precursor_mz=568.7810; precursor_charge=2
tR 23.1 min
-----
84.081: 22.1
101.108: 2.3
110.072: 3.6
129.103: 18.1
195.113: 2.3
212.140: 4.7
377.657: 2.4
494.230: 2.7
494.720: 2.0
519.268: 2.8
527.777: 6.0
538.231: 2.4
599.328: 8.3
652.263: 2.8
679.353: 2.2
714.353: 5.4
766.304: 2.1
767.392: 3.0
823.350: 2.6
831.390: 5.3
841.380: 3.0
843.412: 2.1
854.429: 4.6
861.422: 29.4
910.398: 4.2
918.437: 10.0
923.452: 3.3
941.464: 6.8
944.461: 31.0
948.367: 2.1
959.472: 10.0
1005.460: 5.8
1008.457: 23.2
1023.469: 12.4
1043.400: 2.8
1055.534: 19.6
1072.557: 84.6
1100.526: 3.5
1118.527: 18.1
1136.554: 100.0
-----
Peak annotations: y5 599.328, y6 +D 714.353, y7 +F 861.422, y8 +M(ox) 1008.457, b4 538.231, b6 +RH 831.390, b7 +S 918.437, b8 +S 1005.460, y7-H2O 843.412, y8-CH4SO 944.461, b2-CH4SO 212.140, b6-CH4SO 767.392, b7-CH4SO 854.429, b8-CH4SO 941.464, b8-H2O^2+ 494.230, b8-NH3^2+ 494.720, a1 101.108, precursor 1136.554, K-NH3 immonium 84.081, H immonium 110.072
Match: KM(ox)FDRHSSL
Estimated confidence: 0.99
Could also be: none
PTMs: oxidation on M2 | Calculated mass: 1135.5444 Da | Precursor error: +2.7 ppm | Backbone bonds with an ion: 7 of 8 | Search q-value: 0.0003 | Observed mass: 1135.547 Da

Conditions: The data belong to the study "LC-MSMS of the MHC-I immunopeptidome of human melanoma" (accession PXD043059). The specimen is from Homo sapiens. Digestion: none; peptides measured without protease treatment. Recorded on orbitrap.